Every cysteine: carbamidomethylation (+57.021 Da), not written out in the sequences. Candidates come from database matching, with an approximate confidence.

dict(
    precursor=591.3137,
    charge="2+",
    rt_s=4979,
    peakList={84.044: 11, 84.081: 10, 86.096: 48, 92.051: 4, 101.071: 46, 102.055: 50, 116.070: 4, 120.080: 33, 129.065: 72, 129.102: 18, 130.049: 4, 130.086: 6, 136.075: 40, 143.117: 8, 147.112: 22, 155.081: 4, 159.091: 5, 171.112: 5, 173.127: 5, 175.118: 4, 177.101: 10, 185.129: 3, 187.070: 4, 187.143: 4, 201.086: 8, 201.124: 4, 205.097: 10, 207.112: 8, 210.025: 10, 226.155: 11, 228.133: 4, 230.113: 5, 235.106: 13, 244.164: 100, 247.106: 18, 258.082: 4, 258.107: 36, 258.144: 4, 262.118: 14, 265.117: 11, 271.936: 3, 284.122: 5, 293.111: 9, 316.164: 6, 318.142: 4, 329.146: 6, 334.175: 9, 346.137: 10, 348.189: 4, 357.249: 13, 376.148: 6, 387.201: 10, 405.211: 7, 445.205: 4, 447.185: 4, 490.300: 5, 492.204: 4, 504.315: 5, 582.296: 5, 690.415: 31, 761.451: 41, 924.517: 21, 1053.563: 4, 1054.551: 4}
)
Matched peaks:
  84.044 imm(E-H2O)
  84.081 imm(K-NH3)
  86.096 imm(L/I)
  101.071 a2
  102.055 imm(E)
  120.080 imm(F)
  129.065 b2
  129.102 y1-H2O
  130.086 y1-NH3
  136.075 imm(Y)
  143.117 internal-AV-CO
  147.112 y1
  171.112 internal-AV
  201.086 internal-AE
  207.112 internal-YA-CO
  226.155 y2-H2O
  230.113 a3
  235.106 internal-YA
  244.164 y2
  258.107 b3
  258.144 internal-AVS
  265.117 internal-EY-CO
  293.111 internal-EY
  334.175 internal-YAV
  348.189 internal-SFL
  357.249 y3
  405.211 internal-AVSF
  492.204 b5
  504.315 y4
  690.415 y6
  761.451 y7
  924.517 y8
  1053.563 y9
Candidates:
#1 GAEYAVSFLPK, 0.99
Chemical formula: C56H84N12O16; Precursor mass error: +0.0 ppm; Explained intensity: 79%; Bonds covered: 8 of 10

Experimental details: Seawater sequentially filtered (10, 3, 0.2 µm); 0.2 µm filter proteins extracted, TCA precipitated, SDS-PAGE separated into 20 gel slices, in-gel trypsin digestion; label-free LC-MS/MS on Q Exactive. Sample conditions: organism: bacterioplankton community (unclassified bacteria); material: seawater, 0.2-3 µm filter fraction (free-living bacteria); setting: coastal North Sea, 1 m depth, spring phytoplankton bloom; time: sampling day 7; time of day: 9 pm (late); fraction: gel slice 19. Proteins were cut into peptides with trypsin. Peptides were fragmented with HCD and the spectra were recorded on Q Exactive.